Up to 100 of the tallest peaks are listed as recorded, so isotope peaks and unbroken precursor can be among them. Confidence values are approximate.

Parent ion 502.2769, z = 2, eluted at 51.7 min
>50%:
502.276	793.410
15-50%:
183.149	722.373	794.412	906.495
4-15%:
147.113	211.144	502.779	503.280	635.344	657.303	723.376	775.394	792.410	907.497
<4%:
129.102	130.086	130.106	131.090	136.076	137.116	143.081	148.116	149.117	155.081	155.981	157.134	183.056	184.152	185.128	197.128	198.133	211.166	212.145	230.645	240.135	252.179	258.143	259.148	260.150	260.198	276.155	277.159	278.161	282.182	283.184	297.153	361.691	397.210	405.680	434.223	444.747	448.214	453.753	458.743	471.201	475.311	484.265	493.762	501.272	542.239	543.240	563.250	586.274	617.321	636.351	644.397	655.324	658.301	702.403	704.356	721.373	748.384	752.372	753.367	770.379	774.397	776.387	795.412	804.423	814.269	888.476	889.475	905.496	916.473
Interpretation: IPQK[+8.0142]SC[+57.0215]PR[+10.0083] (50%) / PIQK[+8.0142]SC[+57.0215]PR[+10.0083] (30%)
The order of two neighbouring residues is in doubt.
Precursor neutral mass: 1002.539 Da
Peak identities (first sequence): a2 (183.149), a2 13C (184.152), y1 (185.128), b2 (211.144), b2 13C (212.145), y2 (282.182), y2 13C (283.184), b6²⁺ (361.691), y6²⁺ (397.210), b4 (475.311), precursor-NH3²⁺ (493.762), precursor²⁺ (502.276), precursor²⁺ 13C (502.779), precursor²⁺ 13C2 (503.280), b6 (722.373), b6 13C (723.376), y6-H2O (775.394), y6-NH3 (776.387), y6 (793.410), y6 13C (794.412), y6 13C2 (795.412)

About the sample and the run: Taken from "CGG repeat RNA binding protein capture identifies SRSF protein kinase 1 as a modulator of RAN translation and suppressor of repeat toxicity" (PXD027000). The sample material stems from Homo sapiens. Sample details: strain: HEK293T; material: cells; extract: FLAG pull-down of PP7-tagged RNA. Protease used: trypsin. Acquired on Orbitrap Fusion with HCD.